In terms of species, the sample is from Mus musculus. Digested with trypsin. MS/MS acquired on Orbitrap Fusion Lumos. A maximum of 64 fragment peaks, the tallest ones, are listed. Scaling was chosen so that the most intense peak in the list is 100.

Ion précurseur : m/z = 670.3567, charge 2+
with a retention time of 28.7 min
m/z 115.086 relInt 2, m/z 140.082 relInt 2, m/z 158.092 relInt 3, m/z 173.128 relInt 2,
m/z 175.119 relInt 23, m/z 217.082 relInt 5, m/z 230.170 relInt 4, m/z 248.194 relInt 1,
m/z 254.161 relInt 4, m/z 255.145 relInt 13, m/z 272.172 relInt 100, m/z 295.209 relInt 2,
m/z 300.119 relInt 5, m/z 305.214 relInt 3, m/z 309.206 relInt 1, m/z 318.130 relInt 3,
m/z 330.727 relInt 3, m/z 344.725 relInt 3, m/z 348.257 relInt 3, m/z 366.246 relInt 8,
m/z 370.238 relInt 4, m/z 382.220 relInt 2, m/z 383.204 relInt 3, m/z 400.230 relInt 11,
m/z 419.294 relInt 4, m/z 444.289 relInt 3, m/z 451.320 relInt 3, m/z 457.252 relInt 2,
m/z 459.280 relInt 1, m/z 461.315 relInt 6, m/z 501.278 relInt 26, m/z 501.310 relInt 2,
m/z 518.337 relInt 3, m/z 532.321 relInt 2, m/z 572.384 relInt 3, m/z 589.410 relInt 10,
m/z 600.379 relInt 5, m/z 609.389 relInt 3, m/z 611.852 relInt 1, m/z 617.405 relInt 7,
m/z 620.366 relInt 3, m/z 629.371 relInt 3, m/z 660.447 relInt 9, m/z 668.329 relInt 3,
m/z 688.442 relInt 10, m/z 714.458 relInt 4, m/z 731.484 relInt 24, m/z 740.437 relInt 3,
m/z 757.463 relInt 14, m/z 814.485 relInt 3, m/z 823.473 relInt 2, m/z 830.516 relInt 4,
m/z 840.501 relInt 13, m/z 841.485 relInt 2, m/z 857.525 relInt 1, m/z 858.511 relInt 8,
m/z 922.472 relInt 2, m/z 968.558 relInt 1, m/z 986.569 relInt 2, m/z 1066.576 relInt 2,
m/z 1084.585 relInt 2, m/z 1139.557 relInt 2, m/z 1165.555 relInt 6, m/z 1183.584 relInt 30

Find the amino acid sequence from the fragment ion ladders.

Precursor m/z 670.3567 at 2+ works out to 1338.699 Da neutral mass.

y ladder as read from the C-terminus, with water plus a proton (19.018) as the base:
y1 175.119: +156.101 = R
y2 272.172: +97.053 = P
y3 400.230: +128.058 = Q
y4 501.278: +101.048 = T
MH+ exceeds the last y ion by 838.43, corresponding to unidentified residues

Here is the b series, read from the N-terminus and starting from a proton (1.007):
b1 461.315: +460.308 = R with the terminal +304.21
b2 518.337: +57.022 = G
b3 617.405: +99.068 = V
b4 688.442: +71.037 = A

Given the precursor mass, the b ion at 688.442 and the y ion at 501.278 break bonds that are 150.99 apart: C(+47.98)

Record: peptide (+304.21)-RGVAC(+47.98)TQPR, matched; mass 1338.700 Da, calculated.

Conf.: probable
Assigned peaks:
| m/z | ion |
|---|---|
| 158.09 | y1-NH3 |
| 175.12 | y1 |
| 254.16 | y2-H2O |
| 255.15 | y2-NH3 |
| 272.17 | y2 |
| 305.21 | cleaved tag |
| 318.13 | y5-NH3²⁺ |
| 344.73 | b4²⁺ |
| 382.22 | y3-H2O |
| 383.20 | y3-NH3 |
| 400.23 | y3 |
| 461.32 | b1 |
| 501.28 | y4 |
| 501.31 | b2-NH3 |
| 518.34 | b2 |
| 589.41 | a3 |
| 600.38 | b3-NH3 |
| 617.41 | b3 |
| 660.45 | a4 |
| 688.44 | b4 |
| 922.47 | b6-H2O |